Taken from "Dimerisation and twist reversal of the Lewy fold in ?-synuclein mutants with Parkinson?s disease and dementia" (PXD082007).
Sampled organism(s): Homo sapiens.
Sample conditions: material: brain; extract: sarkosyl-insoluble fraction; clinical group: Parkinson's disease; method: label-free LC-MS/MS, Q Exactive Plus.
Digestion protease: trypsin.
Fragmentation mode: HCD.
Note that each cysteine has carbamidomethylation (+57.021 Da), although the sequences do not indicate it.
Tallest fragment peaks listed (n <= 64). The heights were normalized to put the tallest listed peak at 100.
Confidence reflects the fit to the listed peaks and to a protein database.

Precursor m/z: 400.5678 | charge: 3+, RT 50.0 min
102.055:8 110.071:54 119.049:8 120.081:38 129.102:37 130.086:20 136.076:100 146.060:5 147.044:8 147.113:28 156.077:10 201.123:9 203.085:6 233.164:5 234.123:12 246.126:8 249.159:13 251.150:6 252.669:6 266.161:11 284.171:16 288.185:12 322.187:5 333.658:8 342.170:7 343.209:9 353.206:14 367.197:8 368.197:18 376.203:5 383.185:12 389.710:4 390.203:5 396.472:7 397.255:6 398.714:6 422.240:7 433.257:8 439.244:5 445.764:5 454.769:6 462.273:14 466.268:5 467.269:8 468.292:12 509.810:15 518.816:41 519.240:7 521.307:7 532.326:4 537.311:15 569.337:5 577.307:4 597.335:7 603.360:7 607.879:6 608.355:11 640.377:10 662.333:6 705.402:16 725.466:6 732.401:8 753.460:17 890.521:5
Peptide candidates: {"YLRVAEALHK": "firm"}
Mods: none
Molecular formula: C55H90N16O14
Precursor mass error: -0.6 ppm
Intensity explained: 52%
Protein's organism: Homo sapiens
Order taken from the database: none
Ion assignments:
mz,ion
136.076,imm Y
110.071,imm H
518.816,y9++
129.102,y1-H2O
147.113,y1
130.086,y1-NH3
284.171,y2
509.810,y9-H2O++
462.273,y8++
249.159,a2
468.292,y4
266.161,y2-H2O
732.401,b6
433.257,b3
102.055,imm E
603.360,b5
597.335,y5
251.150,internal LH
397.255,y3
322.187,internal ALH
532.326,b4